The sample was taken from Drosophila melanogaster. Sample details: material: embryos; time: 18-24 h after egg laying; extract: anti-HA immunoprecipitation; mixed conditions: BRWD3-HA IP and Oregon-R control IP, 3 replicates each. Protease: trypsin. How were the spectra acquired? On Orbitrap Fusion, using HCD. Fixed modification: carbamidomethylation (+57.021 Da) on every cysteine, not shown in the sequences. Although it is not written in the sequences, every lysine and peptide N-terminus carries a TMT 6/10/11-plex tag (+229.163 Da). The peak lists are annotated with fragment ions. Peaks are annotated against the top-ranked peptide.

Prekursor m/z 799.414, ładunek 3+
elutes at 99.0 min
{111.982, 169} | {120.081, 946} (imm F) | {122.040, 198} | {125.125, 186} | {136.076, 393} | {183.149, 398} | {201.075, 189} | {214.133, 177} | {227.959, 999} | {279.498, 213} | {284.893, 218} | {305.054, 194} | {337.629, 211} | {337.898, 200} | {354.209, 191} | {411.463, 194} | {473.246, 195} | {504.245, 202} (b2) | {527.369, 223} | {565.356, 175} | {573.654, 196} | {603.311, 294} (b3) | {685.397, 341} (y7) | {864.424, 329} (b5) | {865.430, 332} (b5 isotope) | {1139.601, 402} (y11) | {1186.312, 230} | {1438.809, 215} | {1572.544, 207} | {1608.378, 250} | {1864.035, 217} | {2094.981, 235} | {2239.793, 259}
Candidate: NCVFNFFVPIEDTPALGAR
ID confidence: 90%
Modified residues: only the fixed ones | Calculated mass: 2395.2197 Da | Backbone bonds with an ion: 5 of 18 | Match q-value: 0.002 | Precursor neutral mass: 2395.220 Da | Stretches of unproven order: N1-C2, F4-N5, F6-V8, P9-D12, T13-R19